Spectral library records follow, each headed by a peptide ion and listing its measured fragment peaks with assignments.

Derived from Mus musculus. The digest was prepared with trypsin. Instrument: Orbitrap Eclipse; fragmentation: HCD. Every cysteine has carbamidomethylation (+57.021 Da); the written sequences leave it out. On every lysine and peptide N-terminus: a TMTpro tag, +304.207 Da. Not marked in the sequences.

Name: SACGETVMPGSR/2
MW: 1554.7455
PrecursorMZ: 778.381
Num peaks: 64
155.067 27
155.072 26
175.119 99 y1
181.601 136
230.170 70
242.114 33 internal PGS
259.140 26
305.215 58 whole tag
356.193 55
392.247 178 b1
399.199 237 y4-17
405.193 34
416.225 320 y4
455.717 55
463.283 58 b2
496.246 26
529.210 35
530.239 72 y5-17
547.266 117 y5
595.321 30 a3
623.315 84 b3
646.336 57 y6
680.335 27 b4
747.382 243 y7
755.310 23
756.368 23
769.374 76 prec-18(2+)
781.385 29 a5
809.379 123 b5
876.422 27 y8
892.416 109 b6-18
910.427 224 b6
933.447 119 y9
981.500 65 a7
991.484 48 b7-18
1009.495 164 b7
1093.476 97 y10
1112.543 23 a8
1140.536 175 b8
1164.513 161 y11
1251.546 113
1308.574 29
1323.582 49
1326.590 138
1339.575 24
1350.597 32
1351.592 38
1354.593 26
1365.603 24
1376.609 47
1377.599 146
1380.604 101
1383.616 131
1394.617 601
1395.617 999
1397.627 384
1398.626 571
1400.636 661
1401.634 693
1401.768 26
1423.607 35
1424.618 45
1425.617 57
1429.633 46
Confidence: 0.99

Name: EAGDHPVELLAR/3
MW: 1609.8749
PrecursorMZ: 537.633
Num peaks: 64
110.072 384 imm H
158.093 24 y1-17
169.134 157 internal PV-28
175.119 112 y1
197.129 68 internal PV
225.099 20
229.119 14 internal VE
229.130 34 y2-17
230.171 17
235.119 14 internal HP
236.067 16
243.134 18 internal EL
246.157 28 y2
305.215 15 whole tag
326.172 97 internal PVE
342.202 15 internal VEL
342.215 20 y3-17
353.157 16
359.241 47 y3
381.152 18 internal AGDH
384.702 49
393.708 123
398.700 18 b5-18(2+)
399.248 90 y7(2+)
406.263 16 a1
407.705 136 b5(2+)
411.261 15
434.258 97 b1
439.256 82 internal PVEL
456.232 20 b6(2+)
458.772 37 y8-18(2+)
467.778 24 y8(2+)
472.325 161 y4
491.768 32
505.295 53 b2
505.766 29 b7(2+)
531.630 23 prec-18(3+)
552.340 28 internal PVELL
562.316 68 b3
570.287 96 b8(2+)
579.343 31
583.357 31 y5-18
589.321 34 y11(2+)
601.368 415 y5
605.359 37
623.377 14 internal PVELLA
626.829 41 b9(2+)
676.341 35
677.343 843 b4
700.436 354 y6
725.378 17
725.878 21
727.383 13
728.387 20
779.479 18 y7-18
780.463 33 y7-17
786.408 96 a5
796.392 35 b5-18
797.489 999 y7
814.402 140 b5
934.548 96 y8
1049.574 13 y9
1106.596 41 y10
1177.634 51 y11
Confidence: 0.99

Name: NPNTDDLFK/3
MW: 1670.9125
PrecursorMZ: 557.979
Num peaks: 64
120.081 162 imm F
181.602 19
201.123 36
212.103 67 internal PN
217.082 23 internal TD
230.170 46
233.165 19
233.180 22
236.148 16
252.134 19
284.656 24
293.170 102
299.698 35 y2(2+)
305.215 76 whole tag
307.167 29
313.151 17 internal PNT
314.098 22 internal TDD-18
315.680 30
322.241 19
332.109 65 internal TDD
334.688 15
343.201 25
357.199 29
357.691 18
366.204 82
374.236 24
388.288 25
391.263 67 a1
406.691 16
411.151 37
414.712 24
415.204 41
418.255 35
419.257 999 b1
420.241 18
428.177 22 internal PNTD
429.125 15
450.318 30
451.320 774 y1
463.712 29
464.205 36
472.226 108
472.718 148
508.167 28
516.310 41 b2
525.194 67
526.178 125
533.337 25
543.205 75 internal PNTDD
597.385 26
598.388 863 y2
602.358 27 a3
630.353 218 b3
631.337 16
711.472 87 y3
731.401 30 b4
826.499 73 y4
846.427 51 b5
941.526 42 y5
943.443 28 b6-18
944.428 83 b6-17
953.380 15
961.454 578 b6
1074.538 52 b7
Confidence: 0.99